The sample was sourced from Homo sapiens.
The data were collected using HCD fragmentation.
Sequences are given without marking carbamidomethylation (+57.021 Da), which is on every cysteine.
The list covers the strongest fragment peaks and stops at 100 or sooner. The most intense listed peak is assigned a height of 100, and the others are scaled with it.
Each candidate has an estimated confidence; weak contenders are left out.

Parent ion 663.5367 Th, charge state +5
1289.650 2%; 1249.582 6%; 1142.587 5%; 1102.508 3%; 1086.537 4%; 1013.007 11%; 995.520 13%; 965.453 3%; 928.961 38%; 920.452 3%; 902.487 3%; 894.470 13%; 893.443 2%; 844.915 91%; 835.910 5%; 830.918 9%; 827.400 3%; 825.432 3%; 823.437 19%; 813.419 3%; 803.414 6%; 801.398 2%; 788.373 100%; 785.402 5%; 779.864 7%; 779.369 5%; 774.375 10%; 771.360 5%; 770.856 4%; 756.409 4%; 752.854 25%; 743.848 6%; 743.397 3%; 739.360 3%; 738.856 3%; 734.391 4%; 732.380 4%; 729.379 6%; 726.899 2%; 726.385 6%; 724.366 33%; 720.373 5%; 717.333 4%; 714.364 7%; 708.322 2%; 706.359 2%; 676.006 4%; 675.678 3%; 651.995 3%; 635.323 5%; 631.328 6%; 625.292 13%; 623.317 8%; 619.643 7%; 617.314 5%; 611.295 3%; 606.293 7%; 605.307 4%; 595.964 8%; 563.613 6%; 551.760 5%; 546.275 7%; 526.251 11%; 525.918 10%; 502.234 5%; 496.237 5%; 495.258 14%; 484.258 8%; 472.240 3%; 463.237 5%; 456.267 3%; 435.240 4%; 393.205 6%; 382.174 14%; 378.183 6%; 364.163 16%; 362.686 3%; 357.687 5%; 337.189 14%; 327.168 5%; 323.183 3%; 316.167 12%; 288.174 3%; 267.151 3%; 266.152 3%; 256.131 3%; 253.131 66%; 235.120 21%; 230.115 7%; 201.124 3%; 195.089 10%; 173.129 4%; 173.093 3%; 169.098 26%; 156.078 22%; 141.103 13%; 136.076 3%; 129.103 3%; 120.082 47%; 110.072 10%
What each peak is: y1+ = 156.078 | y2+ = 253.131 | y3+ = 382.174 | y4+ = 495.258 | y5+ = 623.317 | y6+ = 724.366 | y6++ = 362.686 | y7+ = 823.437 | y8+ = 894.470 | y9+ = 995.520 | y10+ = 1142.587 | y11+ = 1289.650 | y13++ = 729.379 | y15++ = 813.419 | b2+ = 195.089 | b3+ = 323.183 | b10+ = 965.453 | b11+ = 1102.508 | b11++ = 551.760 | b12+ = 1249.582 | b12++ = 625.292 | b14++ = 717.333 | b15++ = 752.854 | b15+++ = 502.234 | b16++ = 788.373 | b16+++ = 525.918 | b17++ = 844.915 | b17+++ = 563.613 | b18++ = 893.443 | b18+++ = 595.964 | b19++ = 928.961 | b19+++ = 619.643 | b20+++ = 651.995 | b21++ = 1013.007 | b21+++ = 675.678 | b22++ = 1086.537 | y2-H2O+ = 235.120 | y3-H2O+ = 364.163 | y5-H2O+ = 605.307 | y5-NH3+ = 606.293 | y6-H2O+ = 706.359 | y13-H2O++ = 720.373 | b15-H2O++ = 743.848 | b16-H2O++ = 779.369 | b16-NH3++ = 779.864 | b17-H2O++ = 835.910 | b19-NH3++ = 920.452 | int PA-CO = 141.103 | int PA = 169.098 | int TA = 173.093 | int VT-CO = 173.129 | int VT = 201.124 | int TQ = 230.115 | int PSA = 256.131 | int PAP = 266.152 | int PAF = 316.167 | int PSAA = 327.168 | int PAPA = 337.189 | int PAFF = 463.237 | int TQLE = 472.240 | int PAPAF = 484.258 | int PAPAFF = 631.328 | int PAFFTA = 635.323 | immonium H = 110.072 | immonium F = 120.082 | b16+++ isotope = 526.251
Best candidate: GHKEENGAAAHFPSAALPAPAFFTAVTQLEPH (firm)
Theoretical neutral mass: 3312.6316 Da
Precursor error: +4.7 ppm
Cleavages seen: 23 of 31
Protein match: Nuclear receptor subfamily 2 group E member 1 (NR2E1, Q9Y466)
Location: 109-140
Stretches of unproven order: G1-H2, E4-A10, P13-S14